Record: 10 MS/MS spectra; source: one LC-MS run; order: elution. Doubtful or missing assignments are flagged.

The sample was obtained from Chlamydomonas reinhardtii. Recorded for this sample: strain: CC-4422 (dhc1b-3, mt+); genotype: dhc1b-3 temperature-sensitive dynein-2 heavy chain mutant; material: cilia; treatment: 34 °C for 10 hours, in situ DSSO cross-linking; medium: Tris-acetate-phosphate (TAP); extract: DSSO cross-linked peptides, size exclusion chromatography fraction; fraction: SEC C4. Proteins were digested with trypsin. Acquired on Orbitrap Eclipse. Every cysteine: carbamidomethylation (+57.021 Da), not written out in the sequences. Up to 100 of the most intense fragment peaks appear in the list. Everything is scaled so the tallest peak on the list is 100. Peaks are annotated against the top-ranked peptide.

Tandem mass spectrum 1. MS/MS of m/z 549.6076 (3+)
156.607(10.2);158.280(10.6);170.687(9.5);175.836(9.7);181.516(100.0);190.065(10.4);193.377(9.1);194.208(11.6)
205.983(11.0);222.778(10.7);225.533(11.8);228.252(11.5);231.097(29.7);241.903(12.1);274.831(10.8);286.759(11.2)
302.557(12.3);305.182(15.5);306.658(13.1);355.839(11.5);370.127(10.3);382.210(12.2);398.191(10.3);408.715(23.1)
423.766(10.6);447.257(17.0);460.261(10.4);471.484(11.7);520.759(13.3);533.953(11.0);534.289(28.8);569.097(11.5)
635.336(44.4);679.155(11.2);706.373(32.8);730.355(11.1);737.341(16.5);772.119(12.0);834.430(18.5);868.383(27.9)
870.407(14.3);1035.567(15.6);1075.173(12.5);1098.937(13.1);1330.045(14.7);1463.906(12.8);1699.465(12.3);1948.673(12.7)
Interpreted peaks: 305.182 y3; 408.715 y10-H2O²⁺; 447.257 y5; 534.289 y6; 635.336 y7; 706.373 y8; 834.430 y10; 870.407 b13
Best candidate: VAGGAAGGAGGSGAATSAAASK
Conf.: fairly high, 90%
Lower-ranked matches: none
Precursor error: -0.6 ppm
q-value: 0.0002
Order taken from the database: V1-S12, A20-K22

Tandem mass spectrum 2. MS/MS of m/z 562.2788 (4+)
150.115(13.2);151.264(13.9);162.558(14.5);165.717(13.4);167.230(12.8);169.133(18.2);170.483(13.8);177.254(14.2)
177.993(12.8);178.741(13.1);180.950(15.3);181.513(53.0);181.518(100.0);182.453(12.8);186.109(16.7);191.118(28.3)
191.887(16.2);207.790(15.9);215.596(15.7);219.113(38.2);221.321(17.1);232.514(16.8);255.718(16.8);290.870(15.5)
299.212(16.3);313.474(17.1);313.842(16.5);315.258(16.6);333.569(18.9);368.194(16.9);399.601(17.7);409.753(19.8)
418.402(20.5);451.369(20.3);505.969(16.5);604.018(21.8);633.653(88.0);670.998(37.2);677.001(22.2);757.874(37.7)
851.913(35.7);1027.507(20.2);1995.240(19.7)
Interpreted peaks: 191.118 a2; 219.113 b2; 633.653 y17³⁺; 757.874 y13²⁺; 851.913 y15²⁺; 1027.507 b10-NH3
Best candidate: FAEPVSTPSKSPEKQEAEER
Conf.: low, 60%
Lower-ranked matches: none

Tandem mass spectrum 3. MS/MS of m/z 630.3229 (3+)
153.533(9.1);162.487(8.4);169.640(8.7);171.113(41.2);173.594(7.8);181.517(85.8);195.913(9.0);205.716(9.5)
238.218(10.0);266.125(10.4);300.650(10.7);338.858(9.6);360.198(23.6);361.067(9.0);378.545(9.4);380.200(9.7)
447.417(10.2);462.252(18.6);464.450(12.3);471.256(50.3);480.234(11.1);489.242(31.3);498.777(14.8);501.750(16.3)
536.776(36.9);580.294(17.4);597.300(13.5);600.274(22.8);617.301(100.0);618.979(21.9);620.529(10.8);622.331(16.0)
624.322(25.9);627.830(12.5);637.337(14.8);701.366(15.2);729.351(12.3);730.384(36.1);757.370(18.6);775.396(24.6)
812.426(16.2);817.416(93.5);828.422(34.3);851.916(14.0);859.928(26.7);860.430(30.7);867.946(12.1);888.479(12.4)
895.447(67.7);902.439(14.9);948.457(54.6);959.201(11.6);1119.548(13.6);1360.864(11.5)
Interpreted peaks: 171.113 b2; 360.198 y3; 462.252 b8-H2O²⁺; 471.256 b8²⁺; 489.242 y4; 536.776 b9²⁺; 580.294 b10²⁺; 597.300 y15³⁺; 600.274 y5-NH3; 617.301 y5; 624.322 precursor-H2O³⁺; 627.830 b11-H2O²⁺; 730.384 y6; 817.416 y7; 828.422 b7; 859.928 y14²⁺; 860.430 y14²⁺ M+1; 895.447 y15²⁺; 948.457 y8
Best candidate: VAEERDKLMSLQEANR
Conf.: high, 99%
Lower-ranked matches: none
Precursor error: -0.2 ppm
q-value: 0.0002
Order taken from the database: E3-K7, A14-R16

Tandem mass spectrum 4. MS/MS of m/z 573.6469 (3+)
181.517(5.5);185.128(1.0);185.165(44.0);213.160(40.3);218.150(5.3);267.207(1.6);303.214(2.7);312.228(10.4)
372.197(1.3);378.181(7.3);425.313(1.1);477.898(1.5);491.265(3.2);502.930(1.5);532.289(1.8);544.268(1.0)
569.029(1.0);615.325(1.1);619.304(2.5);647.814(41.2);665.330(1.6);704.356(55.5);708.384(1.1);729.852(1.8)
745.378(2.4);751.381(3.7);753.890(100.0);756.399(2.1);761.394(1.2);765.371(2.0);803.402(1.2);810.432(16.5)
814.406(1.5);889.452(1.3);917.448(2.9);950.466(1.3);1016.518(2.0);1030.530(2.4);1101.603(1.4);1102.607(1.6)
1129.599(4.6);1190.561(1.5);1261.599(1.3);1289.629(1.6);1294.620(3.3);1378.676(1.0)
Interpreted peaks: 185.165 a2; 213.160 b2; 218.150 y2; 312.228 b3; 378.181 y3; 425.313 b4; 491.265 y4; 502.930 y13³⁺; 619.304 y10²⁺; 647.814 y11²⁺; 704.356 y12²⁺; 745.378 y13-NH3²⁺; 751.381 y6; 753.890 y13²⁺; 810.432 y14²⁺; 1294.620 y11
Best candidate: VLVLGNSREPYLCAK
Conf.: high, 99%
Lower-ranked matches: none
Precursor error: +0.2 ppm
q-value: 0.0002
Order taken from the database: N6-E9, P10-Y11, A14-K15

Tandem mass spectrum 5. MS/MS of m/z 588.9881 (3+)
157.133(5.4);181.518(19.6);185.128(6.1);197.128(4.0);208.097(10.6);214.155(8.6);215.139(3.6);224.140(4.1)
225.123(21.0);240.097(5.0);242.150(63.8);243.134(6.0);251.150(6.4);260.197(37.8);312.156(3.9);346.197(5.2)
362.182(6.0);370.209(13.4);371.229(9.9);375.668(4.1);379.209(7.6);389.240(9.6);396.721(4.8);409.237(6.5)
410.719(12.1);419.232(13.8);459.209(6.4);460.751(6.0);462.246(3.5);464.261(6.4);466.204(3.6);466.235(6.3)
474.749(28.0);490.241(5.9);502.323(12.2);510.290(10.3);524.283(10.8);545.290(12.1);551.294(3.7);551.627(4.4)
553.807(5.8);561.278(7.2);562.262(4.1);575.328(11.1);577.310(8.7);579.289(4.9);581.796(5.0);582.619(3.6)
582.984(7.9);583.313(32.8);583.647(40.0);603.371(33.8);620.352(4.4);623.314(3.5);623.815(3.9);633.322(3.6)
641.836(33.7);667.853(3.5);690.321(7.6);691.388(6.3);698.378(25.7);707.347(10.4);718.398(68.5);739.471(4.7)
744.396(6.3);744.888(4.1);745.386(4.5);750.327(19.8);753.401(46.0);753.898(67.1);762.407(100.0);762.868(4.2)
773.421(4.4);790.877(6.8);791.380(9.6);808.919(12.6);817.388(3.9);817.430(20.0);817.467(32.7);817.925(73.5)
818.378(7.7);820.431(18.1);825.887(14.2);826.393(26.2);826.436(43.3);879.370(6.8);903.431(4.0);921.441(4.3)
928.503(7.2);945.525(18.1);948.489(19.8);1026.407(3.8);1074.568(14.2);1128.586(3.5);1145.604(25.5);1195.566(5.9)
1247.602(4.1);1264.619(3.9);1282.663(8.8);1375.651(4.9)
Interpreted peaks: 197.128 internal TL-H2O; 214.155 a2; 215.139 internal TL; 224.140 b2-H2O; 225.123 b2-NH3; 242.150 b2; 243.134 internal LE; 251.150 internal LH; 260.197 y2; 346.197 b6²⁺; 370.209 b3; 371.229 y3-H2O; 379.209 internal QLH; 389.240 y3; 409.237 y7²⁺; 410.719 b7²⁺; 459.209 internal DTLE; 464.261 y8-H2O²⁺; 466.204 internal HAEQ; 466.235 b8-NH3²⁺; 474.749 b8²⁺; 502.323 y4; 524.283 b9²⁺; 551.294 y14³⁺; 551.627 y14³⁺ M+1; 581.796 b10²⁺; 582.984 precursor-H2O³⁺; 583.313 precursor-NH3³⁺; 583.647 precursor-NH3³⁺ M+1; 603.371 y5; 620.352 b5; 623.314 b11-H2O²⁺; 623.815 b11-H2O²⁺ M+1; 633.322 y11-NH3²⁺; 641.836 y11²⁺; 691.388 b6; 698.378 y12²⁺; 718.398 y6; 753.401 y13-H2O²⁺; 753.898 y13-NH3²⁺; 762.407 y13²⁺; 817.430 y14-H2O²⁺; 817.467 y7; 817.925 y14-NH3²⁺; 820.431 b7; 826.436 y14²⁺; 928.503 y8-NH3; 945.525 y8; 948.489 b8; 1074.568 y9; 1128.586 y10-NH3; 1145.604 y10; 1282.663 y11
Best candidate: LQQLHAEQVDTLELK
Conf.: high, 99%
Lower-ranked matches: none
Precursor error: +0.4 ppm
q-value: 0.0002
Order taken from the database: L14-K15
Apparently also in the isolation window: IAAKLEIM(ox)EPCCSVK, charge 3, m/z 588.96; its peaks: 185.128 b2; 739.471 b7; 750.327 y6; 879.370 y7; 1026.407 y8

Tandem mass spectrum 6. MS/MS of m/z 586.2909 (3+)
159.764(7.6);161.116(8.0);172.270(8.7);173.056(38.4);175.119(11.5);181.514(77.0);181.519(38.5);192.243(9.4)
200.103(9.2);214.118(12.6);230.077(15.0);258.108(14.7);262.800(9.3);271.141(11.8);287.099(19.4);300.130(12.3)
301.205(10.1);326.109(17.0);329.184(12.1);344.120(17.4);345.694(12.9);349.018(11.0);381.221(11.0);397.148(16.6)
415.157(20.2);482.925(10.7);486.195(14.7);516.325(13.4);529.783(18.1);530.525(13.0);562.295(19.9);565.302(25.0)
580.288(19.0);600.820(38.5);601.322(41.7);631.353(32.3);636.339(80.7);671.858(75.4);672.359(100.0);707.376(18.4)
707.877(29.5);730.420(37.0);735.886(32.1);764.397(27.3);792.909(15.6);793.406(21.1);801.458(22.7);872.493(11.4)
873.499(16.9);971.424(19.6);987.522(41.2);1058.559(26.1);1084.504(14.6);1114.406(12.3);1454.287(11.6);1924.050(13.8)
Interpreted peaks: 173.056 b2; 175.119 y1; 200.103 internal GAA; 214.118 internal AAA; 230.077 b3; 258.108 internal AAD; 271.141 internal GAAA; 287.099 b4; 326.109 b5-H2O; 344.120 b5; 397.148 b6-H2O; 415.157 b6; 486.195 b7; 516.325 y5; 529.783 y11²⁺; 565.302 y12²⁺; 580.288 precursor-H2O³⁺; 600.820 y13²⁺; 601.322 y13²⁺ M+1; 631.353 y6; 636.339 y14²⁺; 671.858 y15²⁺; 672.359 y15²⁺ M+1; 707.376 y16²⁺; 707.877 y16²⁺ M+1; 730.420 y7; 735.886 y17²⁺; 764.397 y18²⁺; 792.909 y19²⁺; 793.406 y19²⁺ M+1; 801.458 y8; 872.493 y9; 987.522 y10; 1058.559 y11
Best candidate: DGGGGAAAAAADAAVDAAAKR
Conf.: high, 99%
Lower-ranked matches: none
Precursor error: +0.5 ppm
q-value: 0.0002
Order taken from the database: D1-G2, A17-K20

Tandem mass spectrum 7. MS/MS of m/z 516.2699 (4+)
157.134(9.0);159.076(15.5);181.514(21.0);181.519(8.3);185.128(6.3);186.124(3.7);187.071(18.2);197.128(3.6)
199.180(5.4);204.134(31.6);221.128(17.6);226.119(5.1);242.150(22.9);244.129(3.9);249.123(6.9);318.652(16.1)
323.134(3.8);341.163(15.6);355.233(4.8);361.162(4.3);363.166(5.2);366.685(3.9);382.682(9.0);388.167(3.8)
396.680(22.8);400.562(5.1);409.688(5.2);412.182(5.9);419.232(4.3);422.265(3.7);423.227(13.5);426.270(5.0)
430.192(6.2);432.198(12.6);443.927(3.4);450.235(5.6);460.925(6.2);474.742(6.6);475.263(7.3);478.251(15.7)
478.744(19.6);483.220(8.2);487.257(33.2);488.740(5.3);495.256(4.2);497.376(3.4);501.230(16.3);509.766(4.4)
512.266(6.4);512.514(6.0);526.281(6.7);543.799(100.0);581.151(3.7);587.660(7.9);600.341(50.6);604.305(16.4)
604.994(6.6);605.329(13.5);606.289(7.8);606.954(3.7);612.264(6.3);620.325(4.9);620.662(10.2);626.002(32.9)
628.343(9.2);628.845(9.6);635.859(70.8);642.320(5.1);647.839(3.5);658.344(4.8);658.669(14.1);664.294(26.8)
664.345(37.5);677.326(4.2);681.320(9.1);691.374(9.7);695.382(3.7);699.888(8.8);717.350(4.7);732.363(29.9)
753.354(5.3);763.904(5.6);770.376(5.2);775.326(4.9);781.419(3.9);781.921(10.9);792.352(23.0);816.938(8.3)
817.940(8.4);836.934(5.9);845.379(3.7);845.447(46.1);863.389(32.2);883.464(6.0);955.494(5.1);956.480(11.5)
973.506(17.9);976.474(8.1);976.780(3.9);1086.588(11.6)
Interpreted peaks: 157.134 internal AL-CO; 159.076 a2; 185.128 internal AL; 186.124 y2-H2O; 187.071 b2; 204.134 y2; 242.150 internal LQ; 244.129 internal DK; 355.233 internal LLQ; 363.166 internal AYQ; 366.685 y6²⁺; 388.167 b7-NH3²⁺; 396.680 b7²⁺; 400.562 y10³⁺; 412.182 b4-H2O; 423.227 y7²⁺; 426.270 internal QALL; 430.192 b4; 432.198 b8²⁺; 475.263 y4; 478.251 y8-H2O²⁺; 478.744 y8-NH3²⁺; 483.220 b5-H2O; 487.257 y8²⁺; 488.740 b9²⁺; 501.230 b5; 543.799 y9²⁺; 587.660 y15³⁺; 600.341 y10²⁺; 604.305 y5; 626.002 y16³⁺; 635.859 y11²⁺; 664.294 b6; 664.345 y17³⁺; 691.374 y12-NH3²⁺; 699.888 y12²⁺; 732.363 y6; 775.326 b7-NH3; 781.419 y13²⁺; 792.352 b7; 816.938 y14²⁺; 845.379 b8-H2O; 845.447 y7; 863.389 b8; 955.494 y8-H2O; 956.480 y8-NH3; 973.506 y8; 976.474 b9; 1086.588 y9
Best candidate: ADDKAYQALLQLQERDGK
Conf.: high, 99%
Lower-ranked matches: none
Precursor error: +0.7 ppm
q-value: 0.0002
Order taken from the database: R15-D16, G17-K18

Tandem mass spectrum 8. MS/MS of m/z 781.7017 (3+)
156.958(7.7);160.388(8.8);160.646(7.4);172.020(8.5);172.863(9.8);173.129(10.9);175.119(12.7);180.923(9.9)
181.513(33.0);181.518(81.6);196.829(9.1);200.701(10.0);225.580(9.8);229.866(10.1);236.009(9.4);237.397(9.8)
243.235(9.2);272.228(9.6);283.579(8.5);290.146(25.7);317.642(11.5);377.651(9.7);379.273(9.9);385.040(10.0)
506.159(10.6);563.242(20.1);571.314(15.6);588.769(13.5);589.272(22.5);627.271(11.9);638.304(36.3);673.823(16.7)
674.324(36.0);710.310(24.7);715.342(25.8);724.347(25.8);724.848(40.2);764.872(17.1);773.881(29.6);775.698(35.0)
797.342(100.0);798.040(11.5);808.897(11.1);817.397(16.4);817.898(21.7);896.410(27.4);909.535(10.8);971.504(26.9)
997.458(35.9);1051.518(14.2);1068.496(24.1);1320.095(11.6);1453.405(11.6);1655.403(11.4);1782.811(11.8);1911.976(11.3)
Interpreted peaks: 175.119 y1; 290.146 y2; 563.242 y5; 588.769 b9²⁺; 638.304 b10²⁺; 673.823 b11²⁺; 710.310 y6; 715.342 b12-H2O²⁺; 724.347 b12²⁺; 724.848 b12²⁺ M+1; 764.872 b13-H2O²⁺; 773.881 b13²⁺; 775.698 precursor-H2O³⁺; 797.342 y7; 817.397 b14²⁺; 817.898 b14²⁺ M+1; 896.410 y8; 997.458 y9; 1068.496 y10
Best candidate: YKFQEHDVEVATVSFSADDR
Conf.: fairly high, 90%
Lower-ranked matches: none
Precursor error: +0.8 ppm
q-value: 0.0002
Order taken from the database: Y1-E9, S16-D18

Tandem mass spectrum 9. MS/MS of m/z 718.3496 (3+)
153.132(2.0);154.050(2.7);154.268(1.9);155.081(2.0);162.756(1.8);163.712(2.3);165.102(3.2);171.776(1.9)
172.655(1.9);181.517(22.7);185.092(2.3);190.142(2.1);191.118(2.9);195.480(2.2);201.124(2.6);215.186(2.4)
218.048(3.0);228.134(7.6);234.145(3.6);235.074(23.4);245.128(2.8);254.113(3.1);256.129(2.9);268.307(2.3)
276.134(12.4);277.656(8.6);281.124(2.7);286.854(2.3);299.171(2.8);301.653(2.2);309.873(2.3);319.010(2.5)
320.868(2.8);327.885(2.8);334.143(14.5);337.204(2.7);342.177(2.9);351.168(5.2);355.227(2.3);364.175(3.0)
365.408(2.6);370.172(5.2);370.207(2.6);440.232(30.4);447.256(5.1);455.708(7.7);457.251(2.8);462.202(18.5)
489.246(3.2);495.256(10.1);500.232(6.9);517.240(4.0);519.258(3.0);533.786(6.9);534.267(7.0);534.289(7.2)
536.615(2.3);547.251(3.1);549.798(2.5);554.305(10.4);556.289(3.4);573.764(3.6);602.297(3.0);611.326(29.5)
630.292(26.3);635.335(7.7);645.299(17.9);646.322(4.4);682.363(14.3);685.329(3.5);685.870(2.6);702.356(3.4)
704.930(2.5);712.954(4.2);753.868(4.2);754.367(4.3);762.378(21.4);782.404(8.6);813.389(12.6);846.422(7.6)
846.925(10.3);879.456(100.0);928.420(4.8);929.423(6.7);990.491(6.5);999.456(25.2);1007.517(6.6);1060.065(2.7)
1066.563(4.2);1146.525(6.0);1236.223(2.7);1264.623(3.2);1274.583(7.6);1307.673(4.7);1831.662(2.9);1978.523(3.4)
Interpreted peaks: 155.081 internal PG; 228.134 internal VQ; 234.145 y2; 235.074 b2; 245.128 internal PF; 276.134 internal FQ; 334.143 b3; 370.172 internal PGSGA; 440.232 y8²⁺; 447.256 y4; 462.202 b4; 495.256 y9-H2O²⁺; 517.240 internal PGSGAF; 534.289 y5; 547.251 internal PFTSN; 602.297 a6; 630.292 b6; 635.335 y6; 646.322 internal PFTSNV; 753.868 y15-NH3²⁺; 754.367 y15-NH3²⁺ M+1; 762.378 y15²⁺; 782.404 y7; 846.422 y17²⁺; 846.925 y17²⁺ M+1; 879.456 y8; 928.420 b10; 990.491 y9-NH3; 999.456 b11; 1007.517 y9; 1146.525 b12; 1264.623 y12-H2O; 1274.583 b13
Best candidate: SM(ox)VQPAPGSGAFQPFTSNVSK
Conf.: high, 99%
Lower-ranked matches: none
Precursor error: +0.5 ppm
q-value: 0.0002
Order taken from the database: S1-M2, P5-A6, P7-G10, N18-V19, S20-K21

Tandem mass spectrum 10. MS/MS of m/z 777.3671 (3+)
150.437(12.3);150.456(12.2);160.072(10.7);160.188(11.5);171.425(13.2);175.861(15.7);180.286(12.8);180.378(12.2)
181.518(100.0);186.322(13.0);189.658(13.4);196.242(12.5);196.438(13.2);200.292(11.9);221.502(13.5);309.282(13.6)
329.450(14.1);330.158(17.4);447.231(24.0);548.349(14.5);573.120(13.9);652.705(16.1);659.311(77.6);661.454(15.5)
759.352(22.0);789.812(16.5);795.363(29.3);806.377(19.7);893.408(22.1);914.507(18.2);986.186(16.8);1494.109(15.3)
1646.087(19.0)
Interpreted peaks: 330.158 y6²⁺; 447.231 y4; 659.311 y6; 806.377 y7; 893.408 y8; 914.507 b9
Best candidate: SKAVWVSGVFCDTSFPDGTNR
Conf.: fairly high, 90%
Lower-ranked matches: none
Precursor error: -0.1 ppm
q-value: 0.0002
Order taken from the database: S1-V9, F10-T13, P16-D17, G18-R21